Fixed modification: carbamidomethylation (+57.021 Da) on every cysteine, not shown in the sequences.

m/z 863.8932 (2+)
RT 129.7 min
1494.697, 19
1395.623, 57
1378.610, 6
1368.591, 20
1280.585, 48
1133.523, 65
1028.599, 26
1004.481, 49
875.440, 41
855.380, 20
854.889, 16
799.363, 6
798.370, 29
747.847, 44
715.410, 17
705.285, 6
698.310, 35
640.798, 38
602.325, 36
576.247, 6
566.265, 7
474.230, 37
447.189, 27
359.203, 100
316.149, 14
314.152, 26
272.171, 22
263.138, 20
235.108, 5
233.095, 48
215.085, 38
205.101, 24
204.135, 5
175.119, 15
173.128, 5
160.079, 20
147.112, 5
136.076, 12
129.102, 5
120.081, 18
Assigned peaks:
y1 +R: 175.119
y2 +P: 272.171
y3 +S: 359.203
y4 +D: 474.230
y5 +K: 602.325
y6 +L: 715.410
y7 +C: 875.440
y8 +E: 1004.481
y9 +E: 1133.523
y10 +F: 1280.585
y10^2: 640.798
y11 +D: 1395.623
y11^2: 698.310
y12 +V: 1494.697
y12^2: 747.847
y13^2 +T: 798.370
b2 +MT: 233.095
b4 +VD: 447.189
b11: 1368.591
b2-H2O: 215.085
b3-H2O: 314.152
b5-H2O: 576.247
b6-H2O: 705.285
a2: 205.101
p-H2O^2: 854.889
p-NH3^2: 855.380
int(TVD): 316.149
immonium F: 120.081
Candidate peptides:
* MTVDFEECLKDSPR | high, 99%
PTMs: only the fixed ones; Chemical formula: C72H115N19O26S2; Theoretical neutral mass: 1725.7702 Da; Error: +0.9 ppm; Protein match: Arf-GAP with coiled-coil, ANK repeat and PH domain-containing protein 2 (ACAP2, Q15057); Protein's organism: Homo sapiens; Residues the ladder does not order: none

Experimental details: Origin (species): Homo sapiens. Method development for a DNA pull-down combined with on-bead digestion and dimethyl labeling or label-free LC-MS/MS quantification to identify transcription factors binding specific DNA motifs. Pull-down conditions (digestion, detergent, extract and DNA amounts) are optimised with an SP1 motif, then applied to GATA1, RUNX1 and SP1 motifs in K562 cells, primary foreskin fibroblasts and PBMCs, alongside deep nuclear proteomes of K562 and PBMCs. Conditions of this sample: material: peripheral blood mononuclear cell nuclear extract; treatment: none (nuclear proteome); extract: nuclear extract, FASP digest; method: label-free, SAX fractionation; fraction: SAX pH 6. The protein sample was treated with trypsin for digestion. Fragmentation = HCD.